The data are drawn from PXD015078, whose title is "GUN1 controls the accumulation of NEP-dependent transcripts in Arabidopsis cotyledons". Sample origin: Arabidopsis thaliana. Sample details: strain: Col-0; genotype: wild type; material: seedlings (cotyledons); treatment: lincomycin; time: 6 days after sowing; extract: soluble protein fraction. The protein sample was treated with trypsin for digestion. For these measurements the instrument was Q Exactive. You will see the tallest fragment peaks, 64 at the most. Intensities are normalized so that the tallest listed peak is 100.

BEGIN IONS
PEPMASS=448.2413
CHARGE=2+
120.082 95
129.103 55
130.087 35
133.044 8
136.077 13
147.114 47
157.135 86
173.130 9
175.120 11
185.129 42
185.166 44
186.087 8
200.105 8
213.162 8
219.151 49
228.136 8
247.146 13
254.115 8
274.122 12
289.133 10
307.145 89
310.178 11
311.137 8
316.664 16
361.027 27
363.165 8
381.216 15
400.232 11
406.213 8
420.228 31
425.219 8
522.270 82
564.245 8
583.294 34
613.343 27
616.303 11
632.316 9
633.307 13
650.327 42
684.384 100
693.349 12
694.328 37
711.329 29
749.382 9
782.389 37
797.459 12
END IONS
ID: LAQYLC(cam)K
Match probability: 0.99
Could also be: nothing close
Molecular formula: C40H66N10O11S
Precursor error: +5.3 ppm
Explained peaks:
  147.11 y1
  307.15 y2
  420.23 y3
  583.29 y4
  782.39 y6
  185.13 b2
  129.10 y1-18
  130.09 y1-17
  289.13 y2-18
  694.33 y5-17
  157.14 a2
  363.17 internal AQY
  133.04 Imm-C(cam)
  136.08 Imm-Y